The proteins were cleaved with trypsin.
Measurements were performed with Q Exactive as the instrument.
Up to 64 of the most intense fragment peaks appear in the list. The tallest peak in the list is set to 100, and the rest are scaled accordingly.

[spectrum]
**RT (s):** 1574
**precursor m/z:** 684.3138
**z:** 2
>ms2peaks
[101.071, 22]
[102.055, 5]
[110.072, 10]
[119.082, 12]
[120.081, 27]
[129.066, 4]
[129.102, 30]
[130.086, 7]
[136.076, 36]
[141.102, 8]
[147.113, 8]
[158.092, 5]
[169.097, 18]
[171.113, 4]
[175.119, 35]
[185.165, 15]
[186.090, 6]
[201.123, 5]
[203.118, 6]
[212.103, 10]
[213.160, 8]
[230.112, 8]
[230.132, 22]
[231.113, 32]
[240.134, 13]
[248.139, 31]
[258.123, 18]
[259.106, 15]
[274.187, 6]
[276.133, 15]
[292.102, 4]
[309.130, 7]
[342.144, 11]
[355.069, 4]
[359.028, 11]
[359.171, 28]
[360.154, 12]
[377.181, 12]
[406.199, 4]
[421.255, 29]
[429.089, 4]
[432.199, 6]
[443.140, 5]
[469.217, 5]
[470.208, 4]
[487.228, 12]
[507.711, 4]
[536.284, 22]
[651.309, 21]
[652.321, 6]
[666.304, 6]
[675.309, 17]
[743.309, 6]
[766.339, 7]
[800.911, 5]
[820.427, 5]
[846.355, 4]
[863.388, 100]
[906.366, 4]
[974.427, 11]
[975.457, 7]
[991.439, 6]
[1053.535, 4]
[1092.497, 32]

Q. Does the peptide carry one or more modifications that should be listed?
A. No, nothing to report.

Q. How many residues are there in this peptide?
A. 11 residues.

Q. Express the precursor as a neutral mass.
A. (m/z − 1.00728) × 2 = 1366.613 Da.

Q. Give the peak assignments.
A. 175.119: y1 | 274.187: y2 | 421.255: y3 | 536.284: y4 | 651.309: y5 | 766.339: y6 | 863.388: y7 | 432.199: y7++ | 991.439: y8 | 1092.497: y9 | 276.133: b2 | 377.181: b3 | 158.092: y1-NH3 | 846.355: y7-NH3 | 974.427: y8-NH3 | 258.123: b2-H2O | 259.106: b2-NH3 | 359.171: b3-H2O | 360.154: b3-NH3 | 487.228: b4-H2O | 101.071: a1 | 248.139: a2 | 675.309: precursor-H2O++ | 212.103: internal TQ-H2O | 230.112: internal TQ | 443.140: internal PDDD | 120.081: immonium F

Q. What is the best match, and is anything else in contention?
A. {"QFTQPDDDFVR": "99%"}